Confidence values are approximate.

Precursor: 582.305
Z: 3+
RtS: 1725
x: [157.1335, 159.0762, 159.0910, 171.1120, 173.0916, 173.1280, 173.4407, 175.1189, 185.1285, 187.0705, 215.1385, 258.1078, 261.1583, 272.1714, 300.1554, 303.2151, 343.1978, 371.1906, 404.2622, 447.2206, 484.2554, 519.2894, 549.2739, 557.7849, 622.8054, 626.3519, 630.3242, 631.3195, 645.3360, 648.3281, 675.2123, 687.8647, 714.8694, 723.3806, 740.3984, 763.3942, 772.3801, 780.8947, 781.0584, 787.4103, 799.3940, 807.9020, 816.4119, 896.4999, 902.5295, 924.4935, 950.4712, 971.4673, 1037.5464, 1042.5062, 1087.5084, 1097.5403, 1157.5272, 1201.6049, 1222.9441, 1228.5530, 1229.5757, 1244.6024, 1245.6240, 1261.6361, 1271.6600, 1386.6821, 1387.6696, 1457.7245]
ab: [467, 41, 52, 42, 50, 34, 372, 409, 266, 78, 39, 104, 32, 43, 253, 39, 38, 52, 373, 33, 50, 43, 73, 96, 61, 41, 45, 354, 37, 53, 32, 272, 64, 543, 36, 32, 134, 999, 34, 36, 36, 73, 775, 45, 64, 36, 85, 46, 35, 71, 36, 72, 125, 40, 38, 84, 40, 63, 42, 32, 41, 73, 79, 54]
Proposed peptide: LADALFFYREDTKR - 99%
Modifications: none
Formula: C80H121N21O23
Theoretical neutral mass: 1743.8944 Da
Bonds covered: 12 of 13
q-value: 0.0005
Source protein: Glycine--tRNA ligase beta subunit (glyS, Q182B8)
Position in protein: 324-337
Organism: Clostridioides difficile
Precursor neutral mass: 1743.893 Da
Fragment matches: 157.13 a(2)+, 159.08 int AD-CO, 175.12 y(1)+, 185.13 b(2)+, 187.07 int AD, 258.11 int ADA, 261.16 int LF, 300.16 b(3)+, 303.22 y(2)+, 343.20 a(4)+, 371.19 b(4)+, 404.26 y(3)+, 447.22 int DALF, 484.26 y(7)++, 519.29 y(4)+, 549.27 y(8)-NH3++, 557.78 y(8)++, 622.81 y(9)-NH3++, 630.32 y(5)-H2O+, 631.32 y(9)++, 648.33 y(5)+, 687.86 y(10)++, 714.87 y(11)-NH3++, 723.38 y(11)++, 772.38 y(12)-NH3++, 780.89 y(12)++, 787.41 y(6)-NH3+, 807.90 y(13)-NH3++, 816.41 y(13)++, 950.47 y(7)-NH3+, 1097.54 y(8)-NH3+, 1244.60 y(9)-NH3+, 1261.64 y(9)+

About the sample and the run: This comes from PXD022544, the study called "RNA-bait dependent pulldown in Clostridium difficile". Source organism: Clostridioides difficile 630. The sample: strain: 630; material: cell lysate; extract: RNA-bait pull-down eluate (streptavidin beads). Peptides were generated by digestion with trypsin. Tandem mass spectra were obtained on Orbitrap Fusion by means of HCD fragmentation.